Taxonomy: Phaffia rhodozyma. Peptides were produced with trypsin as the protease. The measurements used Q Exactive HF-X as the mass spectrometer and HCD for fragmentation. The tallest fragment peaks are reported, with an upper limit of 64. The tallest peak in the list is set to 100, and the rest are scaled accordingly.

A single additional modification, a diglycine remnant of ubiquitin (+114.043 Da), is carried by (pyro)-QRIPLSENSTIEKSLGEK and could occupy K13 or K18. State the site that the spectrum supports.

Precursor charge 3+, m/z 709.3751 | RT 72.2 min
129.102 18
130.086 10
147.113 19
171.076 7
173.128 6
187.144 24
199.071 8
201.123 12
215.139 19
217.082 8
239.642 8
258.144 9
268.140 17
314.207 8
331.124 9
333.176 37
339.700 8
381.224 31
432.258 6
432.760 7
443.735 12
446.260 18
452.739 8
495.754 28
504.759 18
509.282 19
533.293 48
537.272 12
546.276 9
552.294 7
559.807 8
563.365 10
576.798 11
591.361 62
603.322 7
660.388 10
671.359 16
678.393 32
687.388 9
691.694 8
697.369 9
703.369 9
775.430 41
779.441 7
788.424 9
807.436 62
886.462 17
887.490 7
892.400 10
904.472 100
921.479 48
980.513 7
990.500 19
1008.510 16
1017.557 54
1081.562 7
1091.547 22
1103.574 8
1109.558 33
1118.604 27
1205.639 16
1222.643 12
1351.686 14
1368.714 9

The modification must be on K13, not on K18, to fit y1 at 147.113, y3 at 333.176 and y5 at 533.293. It sits on K13: (pyro)-QRIPLSENSTIEK(gg)SLGEK.

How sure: almost certain, 99%
Fragment matches: 129.102 = y1-H2O; 130.086 = y1-NH3; 147.113 = y1; 173.128 = internal LS-CO; 187.144 = internal TI-CO; 199.071 = internal SE-H2O; 201.123 = internal LS; 215.139 = internal TI; 217.082 = internal SE; 239.642 = b4++; 258.144 = y2-H2O; 268.140 = b2; 331.124 = internal SEN; 333.176 = y3; 339.700 = b6++; 381.224 = b3; 443.735 = y7-H2O++; 446.260 = y4; 452.739 = y7++; 495.754 = b9-H2O++; 504.759 = b9++; 509.282 = y8++; 533.293 = y5; 546.276 = b10-H2O++; 559.807 = y9++; 563.365 = a5; 591.361 = b5; 603.322 = y10++; 660.388 = b6-H2O; 678.393 = b6; 703.369 = p-H2O+++; 775.430 = y6; 779.441 = a7; 807.436 = b7; 886.462 = y7-H2O; 904.472 = y7; 921.479 = b8; 980.513 = a9; 990.500 = b17++; 1008.510 = b9; 1017.557 = y8; 1081.562 = a10; 1091.547 = b10-H2O; 1109.558 = b10; 1118.604 = y9; 1205.639 = y10; 1222.643 = b11; 1351.686 = b12